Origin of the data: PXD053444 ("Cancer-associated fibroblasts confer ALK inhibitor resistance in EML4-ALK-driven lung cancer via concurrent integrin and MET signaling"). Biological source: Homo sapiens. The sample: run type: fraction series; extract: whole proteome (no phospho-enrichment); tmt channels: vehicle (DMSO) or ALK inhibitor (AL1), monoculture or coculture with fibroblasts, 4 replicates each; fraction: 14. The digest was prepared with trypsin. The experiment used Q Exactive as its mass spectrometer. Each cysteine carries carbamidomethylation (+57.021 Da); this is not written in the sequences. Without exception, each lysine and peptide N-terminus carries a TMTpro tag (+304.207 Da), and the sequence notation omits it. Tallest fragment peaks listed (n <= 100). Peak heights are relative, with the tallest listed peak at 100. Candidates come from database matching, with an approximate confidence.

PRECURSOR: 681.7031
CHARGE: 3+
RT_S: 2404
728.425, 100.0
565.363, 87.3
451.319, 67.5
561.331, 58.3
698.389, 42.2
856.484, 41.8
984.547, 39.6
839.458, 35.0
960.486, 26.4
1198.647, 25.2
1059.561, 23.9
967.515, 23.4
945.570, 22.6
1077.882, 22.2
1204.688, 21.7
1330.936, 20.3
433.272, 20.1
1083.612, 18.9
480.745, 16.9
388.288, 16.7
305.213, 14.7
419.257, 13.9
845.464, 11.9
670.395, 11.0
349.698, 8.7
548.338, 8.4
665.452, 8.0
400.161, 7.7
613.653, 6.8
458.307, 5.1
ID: QQHFDVQQYNK
Match confidence: 0.99
Other candidates: nothing close
Modifications: only the fixed ones
Precursor mass error: +2.2 ppm
Cleavages seen: 10 of 10
Neutral mass: 2042.087 Da
Order not fixed by the main ion series: none
Peak identities: intact tag at 305.213, b3++ at 349.698, internal HFD at 400.161, b1 at 433.272, y1 at 451.319, b5++ at 480.745, y2-NH3 at 548.338, b2 at 561.331, y2 at 565.363, a3 at 670.395, b3 at 698.389, y3 at 728.425, y4-NH3 at 839.458, b4 at 845.464, y4 at 856.484, b5 at 960.486, y5-NH3 at 967.515, y5 at 984.547, b6 at 1059.561, y6 at 1083.612, y7 at 1198.647